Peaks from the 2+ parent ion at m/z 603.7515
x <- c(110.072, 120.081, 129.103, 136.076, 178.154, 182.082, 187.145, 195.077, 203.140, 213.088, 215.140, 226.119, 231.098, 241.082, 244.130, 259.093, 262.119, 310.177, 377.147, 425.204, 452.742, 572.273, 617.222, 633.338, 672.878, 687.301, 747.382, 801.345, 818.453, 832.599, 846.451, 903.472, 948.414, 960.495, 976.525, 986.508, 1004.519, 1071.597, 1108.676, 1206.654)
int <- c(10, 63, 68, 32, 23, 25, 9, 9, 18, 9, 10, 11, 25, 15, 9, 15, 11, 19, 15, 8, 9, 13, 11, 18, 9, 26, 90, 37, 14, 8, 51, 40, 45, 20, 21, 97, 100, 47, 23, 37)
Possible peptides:
#1 EEFNDFDKY [99%]
Modified residues: none
Monoisotopic mass: 1205.4877 Da
Error: +0.6 ppm
Explained intensity: 31%
Bond coverage: 7 of 8
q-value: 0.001
From protein: Lysine-specific demethylase 4D (KDM4D, Q6B0I6)
Location: 26-34
Organism: Homo sapiens
Observed mass: 1205.488 Da
Fragment ions:
imm. F 120.081
imm. Y 136.076
y1 182.082
a2 231.098
b2-H2O 241.082
b2 259.093
y2 310.177
internal-FND 377.147
y3 425.204
y4 572.273
b5-H2O 617.222
y5 687.301
y6 801.345
y7 948.414
Probable co-eluting peptide: REYALNVGTIA (2+), giving y2 203.140, b5 633.338, b6 747.382, b7 846.451, b8 903.472, b9 1004.519

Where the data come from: Material from Homo sapiens was analysed. Sample conditions: strain: HCT116; material: colon cancer cells. Enzyme: none (no digestion step). The experiment used Orbitrap Fusion Lumos as its mass spectrometer.